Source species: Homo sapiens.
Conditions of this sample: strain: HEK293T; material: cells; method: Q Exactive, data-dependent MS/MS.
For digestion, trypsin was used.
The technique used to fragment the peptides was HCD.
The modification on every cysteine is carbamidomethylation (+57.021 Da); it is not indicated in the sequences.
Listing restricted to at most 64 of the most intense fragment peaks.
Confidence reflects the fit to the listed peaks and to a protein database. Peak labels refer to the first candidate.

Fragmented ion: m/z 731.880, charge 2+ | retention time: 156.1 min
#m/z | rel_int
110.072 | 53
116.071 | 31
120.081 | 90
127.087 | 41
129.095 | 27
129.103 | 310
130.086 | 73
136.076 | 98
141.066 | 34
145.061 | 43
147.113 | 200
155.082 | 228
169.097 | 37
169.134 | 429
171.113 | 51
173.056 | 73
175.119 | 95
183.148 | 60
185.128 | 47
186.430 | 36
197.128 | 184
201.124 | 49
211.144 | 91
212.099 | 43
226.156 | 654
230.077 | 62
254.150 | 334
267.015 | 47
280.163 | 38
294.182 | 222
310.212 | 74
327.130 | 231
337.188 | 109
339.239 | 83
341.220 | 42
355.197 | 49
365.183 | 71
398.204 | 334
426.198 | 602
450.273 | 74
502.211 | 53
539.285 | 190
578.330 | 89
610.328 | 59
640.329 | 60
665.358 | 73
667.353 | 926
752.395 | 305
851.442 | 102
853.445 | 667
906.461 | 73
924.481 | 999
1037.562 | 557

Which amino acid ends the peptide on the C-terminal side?
Lysine, i.e. K.

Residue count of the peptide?
Peptide length = 15 residues.

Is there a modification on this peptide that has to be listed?
Yes, it has carbamylation on the N-terminus.

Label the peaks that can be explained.
y(1) = 147.113, y(2) = 294.182, y(4) = 450.273, y(6) = 578.330, y(7) = 665.358, y(8) = 752.395, y(9) = 853.445, y(10) = 924.481, y(11) = 1037.562, b(1) = 173.056, b(2) = 230.077, b(3) = 327.130, b(4) = 426.198, b(5) = 539.285, b(6) = 610.328, y(1)-H2O = 129.103, y(1)-NH3 = 130.086, y(10)-H2O = 906.461, a(1) = 145.061, a(4) = 398.204, internal GP-CO = 127.087, internal GP = 155.082, internal PV-CO = 169.134, internal LA = 185.128, internal PV = 197.128, internal GPV = 254.150, internal PVL = 310.212, immonium F = 120.081

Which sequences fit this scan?
[+43.0058]-EGPVLATSSGAGVFK
Conf.: 99%
Next best: nothing close

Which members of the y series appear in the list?
y1, y2, y4, y6, y7, y8, y9, y10 and y11.

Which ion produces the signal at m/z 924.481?
The signal at m/z 924.481 is annotated y(10): the last 10 residues (ATSSGAGVFK), charge 1+.